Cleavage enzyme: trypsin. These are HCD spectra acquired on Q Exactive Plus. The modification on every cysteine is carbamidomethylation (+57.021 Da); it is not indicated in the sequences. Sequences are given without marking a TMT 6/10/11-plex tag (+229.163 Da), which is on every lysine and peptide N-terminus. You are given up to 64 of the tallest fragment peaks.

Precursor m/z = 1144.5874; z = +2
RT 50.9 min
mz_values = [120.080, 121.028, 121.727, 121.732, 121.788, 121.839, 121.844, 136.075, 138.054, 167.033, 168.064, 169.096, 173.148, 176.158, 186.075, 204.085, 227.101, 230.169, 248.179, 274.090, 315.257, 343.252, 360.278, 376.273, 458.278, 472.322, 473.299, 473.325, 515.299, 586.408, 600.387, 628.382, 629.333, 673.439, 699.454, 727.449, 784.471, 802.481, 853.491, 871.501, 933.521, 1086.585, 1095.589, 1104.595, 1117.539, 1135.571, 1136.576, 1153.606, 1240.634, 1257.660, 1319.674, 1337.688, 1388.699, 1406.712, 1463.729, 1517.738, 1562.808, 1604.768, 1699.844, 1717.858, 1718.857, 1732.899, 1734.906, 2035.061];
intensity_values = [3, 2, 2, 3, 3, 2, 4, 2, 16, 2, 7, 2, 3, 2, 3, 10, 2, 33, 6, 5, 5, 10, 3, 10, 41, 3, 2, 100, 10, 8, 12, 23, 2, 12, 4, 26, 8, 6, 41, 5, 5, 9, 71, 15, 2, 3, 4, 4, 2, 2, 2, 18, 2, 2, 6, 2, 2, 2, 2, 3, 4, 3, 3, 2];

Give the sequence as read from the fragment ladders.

The 2+ precursor at m/z 1144.5874 corresponds to a neutral mass of 2287.160 Da.

The y series goes from the C-terminus, and its starting value is water plus a proton (19.018):
y1 376.273: +357.255 = K(+229.16)
y2 473.325: +97.052 = P
y3 586.408: +113.083 = L/I
y4 673.439: +87.031 = S
y5 802.481: +129.042 = E
y6 933.521: +131.040 = M
y8 1153.606: +220.085 = a gap that may be G + Y (this step gives no order)
y9 1240.634: +87.028 = S
y10 1337.688: +97.054 = P
From: last y ion; to: whole peptide (MH+); difference: 950.48 = an unread stretch

b series (read from the N-terminus; start 1.007, a proton):
b1 343.252: +342.245 = L/I with the terminal +229.16
b2 458.278: +115.026 = D
b3 515.299: +57.021 = G
b4 628.382: +113.083 = L/I
b5 727.449: +99.067 = V
b6 784.471: +57.022 = G

The complement of y 1337.688 lies 167.02 from b 784.471: S(+79.97)

Reading, N- to C-terminus: LDGLVGS[+79.9663]PS[220.085 Da]MESLPK (unresolved stretches are given as masses). L stands for leucine or isoleucine, which have the same mass.

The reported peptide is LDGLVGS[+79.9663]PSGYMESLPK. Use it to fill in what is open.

GY accounts for the 220.085 gap (calc. 220.085).
The peptide's calculated mass is 2287.158 Da.

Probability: 99%
Fragment ions:
136.075: immonium Y
230.169: intact tag
315.257: a1
343.252: b1
376.273: y1
458.278: b2
473.325: y2
515.299: b3
586.408: y3
600.387: a4
628.382: b4
673.439: y4
699.454: a5
727.449: b5
784.471: b6
802.481: y5
853.491: b7-H3PO4
933.521: y6
1095.589: precursor-H3PO4²⁺
1117.539: b9-H2O
1136.576: y8-NH3
1153.606: y8
1240.634: y9
1257.660: b11-H3PO4
1319.674: y10-H2O
1337.688: y10
1388.699: b12-H3PO4
1406.712: y11-H3PO4
1463.729: y12-H3PO4
1517.738: b13-H3PO4
1562.808: y13-H3PO4
1604.768: b14-H3PO4
1717.858: b15-H3PO4
1718.857: b15-H3PO4 iso1
1732.899: y15-H3PO4